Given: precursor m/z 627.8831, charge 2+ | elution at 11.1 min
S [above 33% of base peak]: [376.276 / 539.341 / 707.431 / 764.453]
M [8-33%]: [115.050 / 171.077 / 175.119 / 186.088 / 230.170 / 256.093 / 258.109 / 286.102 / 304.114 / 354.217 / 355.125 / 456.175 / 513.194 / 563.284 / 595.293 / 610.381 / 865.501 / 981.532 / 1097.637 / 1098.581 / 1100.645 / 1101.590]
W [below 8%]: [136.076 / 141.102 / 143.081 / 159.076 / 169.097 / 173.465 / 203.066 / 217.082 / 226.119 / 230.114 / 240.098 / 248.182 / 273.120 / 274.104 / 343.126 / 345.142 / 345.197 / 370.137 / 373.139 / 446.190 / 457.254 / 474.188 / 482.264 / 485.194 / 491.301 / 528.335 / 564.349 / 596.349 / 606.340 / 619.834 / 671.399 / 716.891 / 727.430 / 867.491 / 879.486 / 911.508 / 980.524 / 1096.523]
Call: [TMT6plex]-ANLVHDK[TMT6plex] (prob. 0.60)
Annotated peaks:
- tag ion, 230.170
- y1, 376.276
- y2, 491.301
- b3, 528.335
- b4-NH3, 610.381
- y4, 727.430
- b5, 764.453
- b6, 879.486

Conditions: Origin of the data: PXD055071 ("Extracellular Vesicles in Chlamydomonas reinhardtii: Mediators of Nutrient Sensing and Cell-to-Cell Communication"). The analysed material came from Chlamydomonas reinhardtii. Sample details: material: extracellular vesicles from culture medium. Protein digestion was performed with trypsin. Acquired on Orbitrap Fusion with HCD.